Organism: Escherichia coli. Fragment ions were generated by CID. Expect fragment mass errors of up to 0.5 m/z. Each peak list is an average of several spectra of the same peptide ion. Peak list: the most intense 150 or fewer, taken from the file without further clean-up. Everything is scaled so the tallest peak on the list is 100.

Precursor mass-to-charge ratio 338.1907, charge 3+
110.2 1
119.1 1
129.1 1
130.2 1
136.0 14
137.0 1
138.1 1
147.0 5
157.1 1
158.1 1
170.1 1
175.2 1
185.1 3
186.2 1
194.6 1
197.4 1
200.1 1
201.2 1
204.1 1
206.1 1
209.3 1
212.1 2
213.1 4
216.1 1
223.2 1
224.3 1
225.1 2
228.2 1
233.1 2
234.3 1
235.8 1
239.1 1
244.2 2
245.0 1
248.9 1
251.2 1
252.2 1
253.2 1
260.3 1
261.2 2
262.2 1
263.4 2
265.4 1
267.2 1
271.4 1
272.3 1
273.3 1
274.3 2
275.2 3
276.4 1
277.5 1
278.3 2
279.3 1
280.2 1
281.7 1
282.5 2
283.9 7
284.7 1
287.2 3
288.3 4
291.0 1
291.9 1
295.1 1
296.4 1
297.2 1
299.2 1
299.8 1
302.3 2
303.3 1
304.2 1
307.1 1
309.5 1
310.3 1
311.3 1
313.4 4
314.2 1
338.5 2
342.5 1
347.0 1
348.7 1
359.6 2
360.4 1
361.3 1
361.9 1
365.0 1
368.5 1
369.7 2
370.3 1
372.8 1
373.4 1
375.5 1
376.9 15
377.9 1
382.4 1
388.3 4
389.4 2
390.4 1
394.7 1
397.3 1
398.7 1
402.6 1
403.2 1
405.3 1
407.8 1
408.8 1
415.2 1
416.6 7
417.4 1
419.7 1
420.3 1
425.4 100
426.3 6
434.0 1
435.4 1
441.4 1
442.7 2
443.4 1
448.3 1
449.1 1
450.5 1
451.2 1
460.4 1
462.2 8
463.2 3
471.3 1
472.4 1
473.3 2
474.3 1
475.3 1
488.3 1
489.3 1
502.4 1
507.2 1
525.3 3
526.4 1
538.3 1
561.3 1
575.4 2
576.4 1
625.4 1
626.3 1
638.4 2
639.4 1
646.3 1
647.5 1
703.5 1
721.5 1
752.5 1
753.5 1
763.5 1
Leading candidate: YPNLHLAGK (0.99)
Modifications: none
Calculated monoisotopic mass: 1011.5502 Da
Bonds covered: 6 of 8
Fragment annotation:
147.0 → y_1
275.2 → y_3
388.3 → y_4
525.3 → y_5
376.9 → y_7++
425.4 → y_8++
261.2 → b_2
313.4 → b_5++
136.0 → imm(Y)
389.4 → y_4 iso1
526.4 → y_5 iso1